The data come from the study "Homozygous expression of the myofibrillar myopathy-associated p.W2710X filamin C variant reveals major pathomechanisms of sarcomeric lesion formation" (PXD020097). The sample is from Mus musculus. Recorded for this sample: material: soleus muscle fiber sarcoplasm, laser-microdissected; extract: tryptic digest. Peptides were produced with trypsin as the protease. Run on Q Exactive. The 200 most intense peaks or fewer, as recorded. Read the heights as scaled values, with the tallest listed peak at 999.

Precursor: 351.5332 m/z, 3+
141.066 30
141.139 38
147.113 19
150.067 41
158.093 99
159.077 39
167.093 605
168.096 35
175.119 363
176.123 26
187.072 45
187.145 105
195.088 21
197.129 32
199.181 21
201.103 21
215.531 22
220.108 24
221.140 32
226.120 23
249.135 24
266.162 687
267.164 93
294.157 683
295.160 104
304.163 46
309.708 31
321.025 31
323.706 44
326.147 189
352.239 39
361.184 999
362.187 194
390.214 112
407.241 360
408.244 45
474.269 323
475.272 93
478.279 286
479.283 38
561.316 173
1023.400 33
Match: (+57.02)-HVLATLGER
Reliability: 0.60
Other candidates: H(+57.02)VLATLGER (0.30)
The site of the modification is ambiguous.
Protein's organism: Mus musculus; Measured neutral mass: 1051.578 Da
Ion assignments for the first candidate: 158.093 -> y1-NH3, 159.077 -> int. GE-CO, 167.093 -> a1, 168.096 -> a1 isotope, 175.119 -> y1, 176.123 -> y1 isotope, 187.072 -> int. GE, 195.088 -> b1, 266.162 -> a2, 267.164 -> a2 isotope, 294.157 -> b2, 295.160 -> b2 isotope, 304.163 -> y2, 361.184 -> y3, 362.187 -> y3 isotope, 407.241 -> b3, 408.244 -> b3 isotope, 474.269 -> y4, 475.272 -> y4 isotope, 478.279 -> b4, 479.283 -> b4 isotope, 561.316 -> b5-H2O